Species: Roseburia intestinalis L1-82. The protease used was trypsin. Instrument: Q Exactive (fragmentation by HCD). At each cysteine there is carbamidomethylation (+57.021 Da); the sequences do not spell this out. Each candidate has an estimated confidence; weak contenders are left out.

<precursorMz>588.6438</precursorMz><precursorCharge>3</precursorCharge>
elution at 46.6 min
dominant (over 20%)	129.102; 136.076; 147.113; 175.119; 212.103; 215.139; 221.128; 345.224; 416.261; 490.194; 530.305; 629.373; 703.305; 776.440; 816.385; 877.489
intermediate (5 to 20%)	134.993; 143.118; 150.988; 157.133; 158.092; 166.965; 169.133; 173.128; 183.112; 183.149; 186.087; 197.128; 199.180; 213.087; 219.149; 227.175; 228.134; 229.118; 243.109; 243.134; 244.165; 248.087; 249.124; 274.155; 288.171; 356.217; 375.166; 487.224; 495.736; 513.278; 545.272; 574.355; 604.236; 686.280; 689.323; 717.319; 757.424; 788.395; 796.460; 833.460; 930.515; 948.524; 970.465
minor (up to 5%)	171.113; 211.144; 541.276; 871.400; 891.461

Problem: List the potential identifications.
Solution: VPNYDNIATFVNAGIR (prob. 0.99)

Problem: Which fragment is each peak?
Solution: imm. Y at 136.076, int GI-CO at 143.118, y1-NH3 at 158.092, a2 at 169.133, int GI at 171.113, y1 at 175.119, int NA at 186.087, b2 at 197.128, int PN at 212.103, int TF-CO at 221.128, int NI at 228.134, int NAG at 243.109, int TF at 249.124, y3 at 345.224, int PNY at 375.166, y4 at 416.261, int PNYD at 490.194, y5-NH3 at 513.278, y5 at 530.305, int PNYDN at 604.236, y6 at 629.373, b6-NH3 at 686.280, b6 at 703.305, int PNYDNI at 717.319, y7 at 776.440, a7 at 788.395, b7 at 816.385, y8 at 877.489, y9-H2O at 930.515, y9 at 948.524, b9-H2O at 970.465

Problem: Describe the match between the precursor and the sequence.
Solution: A theoretical m/z of 588.6407 puts the error at +5.3 ppm.